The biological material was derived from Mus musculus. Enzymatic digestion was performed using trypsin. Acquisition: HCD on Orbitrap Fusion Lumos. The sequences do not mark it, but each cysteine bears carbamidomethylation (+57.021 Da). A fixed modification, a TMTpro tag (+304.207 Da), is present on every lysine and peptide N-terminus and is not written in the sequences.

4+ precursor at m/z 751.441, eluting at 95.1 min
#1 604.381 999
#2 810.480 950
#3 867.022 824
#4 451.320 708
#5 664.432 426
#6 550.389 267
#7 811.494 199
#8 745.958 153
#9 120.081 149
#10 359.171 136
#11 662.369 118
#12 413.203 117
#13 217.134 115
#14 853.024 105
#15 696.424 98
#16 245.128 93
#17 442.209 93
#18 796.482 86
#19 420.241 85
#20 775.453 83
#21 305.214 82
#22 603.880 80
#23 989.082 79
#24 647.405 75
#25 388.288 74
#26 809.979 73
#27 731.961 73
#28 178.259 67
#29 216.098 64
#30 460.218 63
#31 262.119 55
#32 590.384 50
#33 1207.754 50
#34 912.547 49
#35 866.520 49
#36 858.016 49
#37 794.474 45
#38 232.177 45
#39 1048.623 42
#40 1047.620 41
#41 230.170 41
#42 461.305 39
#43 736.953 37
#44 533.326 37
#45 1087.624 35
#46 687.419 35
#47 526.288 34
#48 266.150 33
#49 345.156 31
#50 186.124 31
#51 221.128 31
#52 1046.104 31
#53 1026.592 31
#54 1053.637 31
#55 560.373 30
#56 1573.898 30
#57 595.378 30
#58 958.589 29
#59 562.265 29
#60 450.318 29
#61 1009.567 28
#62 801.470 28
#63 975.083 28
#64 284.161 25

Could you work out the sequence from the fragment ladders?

The precursor ion at m/z 751.441 carries charge 4+, so its neutral mass is 3001.735 Da.

y series, C-terminal end first, starting from the mass of water plus a proton (19.018):
y1 451.320: +432.302 = K(+304.21)
y2 550.389: +99.069 = V
y3 664.432: +114.043 = N
y4 811.494: +147.062 = F
y5 912.547: +101.053 = T
y6 1026.592: +114.045 = N
Step from the last y ion to MH+: 1976.15 = a gap, left open

Stepping through the b ions from the N-terminus, beginning from a proton (1.007):
b1 420.241: +419.234 = D with the terminal +304.21
b2 533.326: +113.085 = L/I
b3 662.369: +129.043 = E
b4 775.453: +113.084 = L/I
b5 1207.754: +432.301 = K(+304.21)

From b 1207.754, y 1026.592 and the neutral mass: 769.40 = a gap, left open

Partial sequence: DLELK<gap 769.40>NTFNVK. Read L as L or I.

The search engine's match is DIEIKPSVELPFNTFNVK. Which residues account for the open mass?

The gap of 769.40 is PSVELPF, calculated 769.401.
Its calculated mass is 3001.731 Da, and the precursor gives 3001.735.

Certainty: confident
Ion assignments:
immonium F	120.08
internal NT	216.10
internal PF-28	217.13
internal PF	245.13
internal FN	262.12
internal PSV-18	266.15
internal PSV	284.16
whole tag	305.21
internal PFN	359.17
internal PSVE	413.20
b(1)	420.24
y(1)	451.32
internal PFNT	460.22
internal PSVEL	526.29
b(2)	533.33
y(2)	550.39
b(5)-18^2	595.38
b(5)^2	604.38
y(3)-17	647.41
b(3)	662.37
y(3)	664.43
b(7)-18^2	687.42
b(7)^2	696.42
b(8)-18^2	736.95
b(8)^2	745.96
b(4)	775.45
y(4)-17	794.47
b(9)-18^2	801.47
b(9)^2	810.48
y(4)	811.49
b(10)-18^2	858.02
b(10)^2	867.02
y(5)	912.55
b(12)^2	989.08
y(6)-17	1009.57
y(6)	1026.59
b(13)^2	1046.10
b(14)-18^2	1087.62
b(5)	1207.75